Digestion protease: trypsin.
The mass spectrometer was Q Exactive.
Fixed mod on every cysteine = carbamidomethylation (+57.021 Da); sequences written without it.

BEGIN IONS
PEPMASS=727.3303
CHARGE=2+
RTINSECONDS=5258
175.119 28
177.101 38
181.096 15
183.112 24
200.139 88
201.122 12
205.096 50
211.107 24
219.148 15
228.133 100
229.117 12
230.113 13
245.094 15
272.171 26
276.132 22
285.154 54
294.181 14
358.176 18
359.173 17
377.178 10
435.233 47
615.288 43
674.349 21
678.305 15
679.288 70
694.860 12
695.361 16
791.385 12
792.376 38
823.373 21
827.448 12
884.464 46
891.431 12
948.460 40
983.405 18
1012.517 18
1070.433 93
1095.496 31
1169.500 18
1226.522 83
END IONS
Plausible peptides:
1. NLGVSCSWDYPR (99%)
Modifications: only the fixed ones; Monoisotopic mass: 1452.6456 Da; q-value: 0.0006; Precursor neutral mass: 1452.646 Da; Order not fixed by the main ion series: N1-L2, S7-D9
Assignments: 175.119 = y1+ | 272.171 = y2+ | 435.233 = y3+ | 823.373 = y6+ | 983.405 = y7+ | 1070.433 = y8+ | 1169.500 = y9+ | 1226.522 = y10+ | 228.133 = b2+ | 285.154 = b3+ | 211.107 = b2-NH3+ | 200.139 = a2+